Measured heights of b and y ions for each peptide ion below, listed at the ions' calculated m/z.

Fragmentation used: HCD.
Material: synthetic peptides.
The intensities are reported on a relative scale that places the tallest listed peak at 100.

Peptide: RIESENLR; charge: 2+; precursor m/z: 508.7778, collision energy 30
mass=175.119 | ab=100.0 | id=y1
mass=729.353 | ab=64.0 | id=b6
mass=860.447 | ab=49.0 | id=y7
mass=842.437 | ab=38.0 | id=b7
mass=615.310 | ab=36.0 | id=b5
mass=747.363 | ab=29.0 | id=y6
mass=399.235 | ab=27.0 | id=b3
mass=402.246 | ab=25.0 | id=y3
mass=618.321 | ab=22.0 | id=y5
mass=486.267 | ab=15.0 | id=b4
mass=270.192 | ab=7.0 | id=b2

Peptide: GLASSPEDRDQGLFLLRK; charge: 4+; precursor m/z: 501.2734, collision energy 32
mass=793.936 | ab=100.0 | id=y13²⁺
mass=529.626 | ab=89.0 | id=y13³⁺
mass=171.113 | ab=42.0 | id=b2
mass=676.450 | ab=33.0 | id=y5
mass=837.452 | ab=31.0 | id=y14²⁺
mass=558.637 | ab=21.0 | id=y14³⁺
mass=745.410 | ab=21.0 | id=y12²⁺
mass=529.382 | ab=20.0 | id=y4
mass=680.888 | ab=18.0 | id=y11²⁺
mass=416.298 | ab=12.0 | id=y3
mass=338.729 | ab=10.0 | id=y5²⁺
mass=880.968 | ab=10.0 | id=y15²⁺
mass=623.375 | ab=7.0 | id=y10²⁺
mass=242.150 | ab=6.0 | id=b3
mass=611.327 | ab=4.0 | id=y16³⁺
mass=846.556 | ab=4.0 | id=y7
mass=147.113 | ab=3.0 | id=y1
mass=395.271 | ab=3.0 | id=y6²⁺
mass=587.648 | ab=3.0 | id=y15³⁺
mass=974.615 | ab=3.0 | id=y8
mass=265.195 | ab=2.0 | id=y4²⁺
mass=303.214 | ab=2.0 | id=y2
mass=423.782 | ab=2.0 | id=y7²⁺
mass=487.811 | ab=2.0 | id=y8²⁺
mass=789.535 | ab=2.0 | id=y6

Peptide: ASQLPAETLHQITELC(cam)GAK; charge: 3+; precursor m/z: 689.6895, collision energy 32
mass=834.425 | ab=100.0 | id=y15²⁺
mass=891.460 | ab=29.0 | id=y8
mass=287.135 | ab=26.0 | id=b3
mass=1156.578 | ab=17.0 | id=y10
mass=778.376 | ab=14.0 | id=y7
mass=890.967 | ab=14.0 | id=y16²⁺
mass=1019.519 | ab=11.0 | id=y9
mass=275.171 | ab=10.0 | id=y3
mass=147.113 | ab=9.0 | id=y1
mass=750.380 | ab=9.0 | id=y13²⁺
mass=435.202 | ab=8.0 | id=y4
mass=578.793 | ab=8.0 | id=y10²⁺
mass=785.898 | ab=8.0 | id=y14²⁺
mass=400.219 | ab=7.0 | id=b4
mass=548.286 | ab=7.0 | id=y5
mass=159.076 | ab=5.0 | id=b2
mass=677.329 | ab=4.0 | id=y6
mass=685.858 | ab=4.0 | id=y12²⁺
mass=635.335 | ab=3.0 | id=y11²⁺
mass=1269.662 | ab=3.0 | id=y11
mass=218.150 | ab=2.0 | id=y2
mass=339.168 | ab=2.0 | id=y6²⁺
mass=1370.710 | ab=2.0 | id=y12
mass=568.309 | ab=1.0 | id=b6

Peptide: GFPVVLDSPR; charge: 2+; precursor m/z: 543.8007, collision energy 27
mass=441.756 | ab=100.0 | id=y8²⁺
mass=686.383 | ab=31.0 | id=y6
mass=587.315 | ab=16.0 | id=y5
mass=882.504 | ab=15.0 | id=y8
mass=474.231 | ab=8.0 | id=y4
mass=785.452 | ab=7.0 | id=y7
mass=359.204 | ab=5.0 | id=y3
mass=205.097 | ab=4.0 | id=b2
mass=302.150 | ab=4.0 | id=b3
mass=401.218 | ab=3.0 | id=b4
mass=500.287 | ab=2.0 | id=b5

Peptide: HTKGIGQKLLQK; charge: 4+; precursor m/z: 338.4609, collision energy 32
mass=239.114 | ab=100.0 | id=b2
mass=388.255 | ab=86.7 | id=y3
mass=147.113 | ab=76.0 | id=y1
mass=275.171 | ab=57.3 | id=y2
mass=501.340 | ab=40.0 | id=y4
mass=424.230 | ab=32.0 | id=b4
mass=425.748 | ab=25.3 | id=b8²⁺
mass=269.161 | ab=24.0 | id=b5²⁺
mass=629.434 | ab=24.0 | id=y5
mass=212.619 | ab=21.3 | id=b4²⁺
mass=407.761 | ab=21.3 | id=y7²⁺
mass=361.701 | ab=18.7 | id=b7²⁺
mass=722.394 | ab=16.0 | id=b7
mass=537.314 | ab=13.3 | id=b5
mass=367.209 | ab=10.7 | id=b3
mass=482.290 | ab=10.7 | id=b9²⁺
mass=594.336 | ab=9.3 | id=b6
mass=321.863 | ab=8.0 | id=b9³⁺
mass=297.672 | ab=6.7 | id=b6²⁺
mass=184.108 | ab=5.3 | id=b3²⁺
mass=814.515 | ab=5.3 | id=y7
mass=315.221 | ab=4.0 | id=y5²⁺
mass=359.557 | ab=4.0 | id=b10³⁺
mass=194.631 | ab=2.7 | id=y3²⁺
mass=251.173 | ab=2.7 | id=y4²⁺
mass=405.259 | ab=2.7 | id=y11³⁺
mass=492.814 | ab=2.7 | id=y9²⁺

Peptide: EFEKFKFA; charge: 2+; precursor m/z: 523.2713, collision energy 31
mass=237.123 | ab=100.0 | id=y2
mass=640.382 | ab=56.0 | id=y5
mass=512.287 | ab=52.0 | id=y4
mass=478.747 | ab=44.0 | id=b7²⁺
mass=365.218 | ab=43.0 | id=y3
mass=769.424 | ab=40.0 | id=y6
mass=405.213 | ab=39.0 | id=b6²⁺
mass=458.750 | ab=34.0 | id=y7²⁺
mass=681.324 | ab=33.0 | id=b5
mass=277.118 | ab=32.0 | id=b2

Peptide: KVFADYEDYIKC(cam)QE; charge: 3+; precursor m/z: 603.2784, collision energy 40
mass=561.303 | ab=100.0 | id=b5
mass=564.245 | ab=97.0 | id=y4
mass=148.060 | ab=87.9 | id=y1
mass=724.366 | ab=48.5 | id=b6
mass=436.150 | ab=45.5 | id=y3
mass=968.436 | ab=42.4 | id=b8
mass=677.329 | ab=33.3 | id=y5
mass=446.276 | ab=27.3 | id=b4
mass=228.171 | ab=21.2 | id=b2
mass=375.239 | ab=21.2 | id=b3
mass=853.409 | ab=12.1 | id=b7
mass=840.392 | ab=9.1 | id=y6
mass=276.119 | ab=6.1 | id=y2
mass=1131.499 | ab=6.1 | id=b9

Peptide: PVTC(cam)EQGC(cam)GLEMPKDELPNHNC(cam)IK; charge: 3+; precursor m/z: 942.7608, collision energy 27
mass=1315.577 | ab=100.0 | id=y22²⁺
mass=197.128 | ab=94.1 | id=b2
mass=732.867 | ab=74.5 | id=y12²⁺
mass=882.425 | ab=70.6 | id=y7
mass=1056.487 | ab=56.9 | id=y18²⁺
mass=298.176 | ab=52.9 | id=b3
mass=798.387 | ab=39.2 | id=y13²⁺
mass=1231.508 | ab=39.2 | id=b11
mass=587.249 | ab=31.4 | id=b5
mass=947.961 | ab=31.4 | id=y16²⁺
mass=1265.053 | ab=27.4 | id=y21²⁺
mass=1239.579 | ab=25.5 | id=y10
mass=1120.516 | ab=23.5 | id=y19²⁺
mass=1464.726 | ab=23.5 | id=y12
mass=1185.038 | ab=21.6 | id=y20²⁺
mass=1362.549 | ab=21.6 | id=b12
mass=715.308 | ab=19.6 | id=b6
mass=989.382 | ab=19.6 | id=b9
mass=1124.552 | ab=19.6 | id=y9
mass=441.716 | ab=15.7 | id=y7²⁺
mass=458.207 | ab=15.7 | id=b4
mass=995.509 | ab=15.7 | id=y8
mass=534.270 | ab=13.7 | id=y4
mass=671.329 | ab=11.8 | id=y5
mass=147.113 | ab=9.8 | id=y1
mass=420.228 | ab=9.8 | id=y3
mass=919.450 | ab=9.8 | id=y15²⁺
mass=1102.466 | ab=9.8 | id=b10

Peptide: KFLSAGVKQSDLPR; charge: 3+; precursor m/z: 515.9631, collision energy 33
mass=587.315 | ab=100.0 | id=y5
mass=635.859 | ab=95.1 | id=y12²⁺
mass=715.373 | ab=95.1 | id=y6
mass=385.256 | ab=90.3 | id=y3
mass=709.394 | ab=90.3 | id=y13²⁺
mass=579.317 | ab=78.1 | id=y11²⁺
mass=272.172 | ab=39.0 | id=y2
mass=500.283 | ab=39.0 | id=y4
mass=843.468 | ab=39.0 | id=y7
mass=422.238 | ab=34.2 | id=y7²⁺
mass=703.414 | ab=26.8 | id=b7
mass=535.801 | ab=24.4 | id=y10²⁺
mass=175.119 | ab=22.0 | id=y1
mass=999.558 | ab=14.6 | id=y9
mass=276.171 | ab=12.2 | id=b2
mass=604.345 | ab=12.2 | id=b6
mass=1157.627 | ab=12.2 | id=y11
mass=389.255 | ab=9.8 | id=b3
mass=471.772 | ab=9.8 | id=y8²⁺
mass=547.324 | ab=9.8 | id=b5
mass=831.509 | ab=9.8 | id=b8
mass=480.287 | ab=7.3 | id=b9²⁺
mass=686.385 | ab=7.3 | id=b13²⁺
mass=581.317 | ab=4.9 | id=b11²⁺
mass=942.537 | ab=4.9 | id=y8
mass=1070.595 | ab=4.9 | id=y10

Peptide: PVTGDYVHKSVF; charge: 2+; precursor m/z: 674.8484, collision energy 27
mass=592.309 | ab=100.0 | id=b11²⁺
mass=197.128 | ab=93.0 | id=b2
mass=1152.568 | ab=82.0 | id=y10
mass=542.775 | ab=58.0 | id=b10²⁺
mass=576.788 | ab=49.0 | id=y10²⁺
mass=617.341 | ab=34.0 | id=y5
mass=499.259 | ab=32.0 | id=b9²⁺
mass=298.176 | ab=30.0 | id=b3
mass=480.282 | ab=23.0 | id=y4
mass=1051.521 | ab=23.0 | id=y9
mass=470.225 | ab=21.0 | id=b5
mass=626.322 | ab=19.0 | id=y11²⁺
mass=869.415 | ab=15.0 | id=b8
mass=879.472 | ab=14.0 | id=y7
mass=997.510 | ab=11.0 | id=b9
mass=716.409 | ab=10.0 | id=y6
mass=732.356 | ab=10.0 | id=b7
mass=633.288 | ab=9.0 | id=b6
mass=1251.637 | ab=9.0 | id=y11
mass=166.086 | ab=8.0 | id=y1
mass=265.155 | ab=8.0 | id=y2
mass=994.499 | ab=6.0 | id=y8
mass=355.198 | ab=5.0 | id=b4
mass=352.187 | ab=3.0 | id=y3
mass=1084.542 | ab=3.0 | id=b10
mass=526.264 | ab=2.0 | id=y9²⁺
mass=435.211 | ab=1.0 | id=b8²⁺

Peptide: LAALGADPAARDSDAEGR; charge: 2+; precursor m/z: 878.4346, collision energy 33
mass=572.771 | ab=100.0 | id=y11²⁺
mass=432.220 | ab=19.0 | id=y4
mass=232.140 | ab=14.0 | id=y2
mass=256.166 | ab=8.0 | id=b3
mass=634.279 | ab=7.0 | id=y6
mass=185.128 | ab=6.0 | id=b2
mass=1324.649 | ab=6.0 | id=b14
mass=175.119 | ab=4.0 | id=y1
mass=749.306 | ab=3.0 | id=y7
mass=1122.590 | ab=3.0 | id=b12
mass=612.335 | ab=2.0 | id=b7
mass=1524.729 | ab=2.0 | id=b16
mass=786.374 | ab=1.0 | id=y16²⁺
mass=1144.534 | ab=1.0 | id=y11

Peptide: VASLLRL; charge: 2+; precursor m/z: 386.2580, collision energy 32
mass=601.403 | ab=100.0 | id=y5
mass=672.440 | ab=73.0 | id=y6
mass=171.113 | ab=23.0 | id=b2
mass=401.287 | ab=21.0 | id=y3
mass=514.371 | ab=13.0 | id=y4
mass=288.203 | ab=7.0 | id=y2
mass=258.145 | ab=2.0 | id=b3

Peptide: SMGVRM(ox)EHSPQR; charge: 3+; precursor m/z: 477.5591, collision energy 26
mass=606.799 | ab=100.0 | id=y10²⁺
mass=400.230 | ab=35.0 | id=y3
mass=487.262 | ab=32.0 | id=y4
mass=472.707 | ab=19.0 | id=b8²⁺
mass=516.224 | ab=18.0 | id=b9²⁺
mass=219.080 | ab=7.0 | id=b2
mass=528.754 | ab=7.0 | id=y8²⁺
mass=672.319 | ab=7.0 | id=y11²⁺
mass=807.349 | ab=6.0 | id=b7
mass=175.119 | ab=5.0 | id=y1
mass=312.664 | ab=4.0 | id=y5²⁺
mass=624.321 | ab=4.0 | id=y5
mass=200.619 | ab=3.0 | id=y3²⁺
mass=244.135 | ab=3.0 | id=y4²⁺
mass=276.101 | ab=3.0 | id=b3
mass=578.288 | ab=3.0 | id=y9²⁺
mass=628.779 | ab=3.0 | id=b11²⁺